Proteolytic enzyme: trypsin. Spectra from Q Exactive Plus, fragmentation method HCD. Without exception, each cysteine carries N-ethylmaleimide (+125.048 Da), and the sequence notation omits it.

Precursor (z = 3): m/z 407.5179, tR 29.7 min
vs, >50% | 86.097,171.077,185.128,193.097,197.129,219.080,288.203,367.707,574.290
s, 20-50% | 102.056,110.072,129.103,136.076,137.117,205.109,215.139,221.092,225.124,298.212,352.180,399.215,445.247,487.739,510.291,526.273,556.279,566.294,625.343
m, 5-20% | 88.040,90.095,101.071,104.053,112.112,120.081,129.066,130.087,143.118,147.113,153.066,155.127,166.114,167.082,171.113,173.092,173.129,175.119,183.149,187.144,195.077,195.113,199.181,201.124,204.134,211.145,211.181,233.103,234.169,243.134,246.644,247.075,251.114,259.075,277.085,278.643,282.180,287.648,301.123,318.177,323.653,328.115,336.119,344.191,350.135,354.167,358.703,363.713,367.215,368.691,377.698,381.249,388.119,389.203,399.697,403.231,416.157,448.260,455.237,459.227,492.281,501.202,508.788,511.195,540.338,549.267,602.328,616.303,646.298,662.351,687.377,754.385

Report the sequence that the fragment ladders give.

The precursor ion (m/z 407.5179, charge 3+) has a neutral mass of 1219.532 Da.

y ions read from the C-terminal end; the starting point is water plus a proton (19.018):
y1 147.113: +128.095 = K
y2 204.134: +57.021 = G
y3 318.177: +114.043 = N
y4 455.237: +137.060 = H
y5 526.273: +71.036 = A
y6 625.343: +99.070 = V
y7 754.385: +129.042 = E
Whole peptide (MH+) minus the last y ion: 466.15 = a gap (residues unknown)

From these steps alone: [466.15]EVAHNGK.

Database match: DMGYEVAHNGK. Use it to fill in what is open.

Gap 466.15 -> DMGY (466.152)
Whole peptide: calculated 1219.529 Da, measured 1219.532.

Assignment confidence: very strong, 99%
Matched peaks: 88.040 = a1; 102.056 = imm. E; 104.053 = imm. M; 110.072 = imm. H; 129.103 = y1-H2O; 130.087 = y1-NH3; 136.076 = imm. Y; 147.113 = y1; 204.134 = y2; 219.080 = a2; 247.075 = b2; 318.177 = y3; 368.691 = y7-H2O^2; 377.698 = y7^2; 455.237 = y4; 459.227 = y8^2; 487.739 = y9^2; 526.273 = y5; 625.343 = y6; 754.385 = y7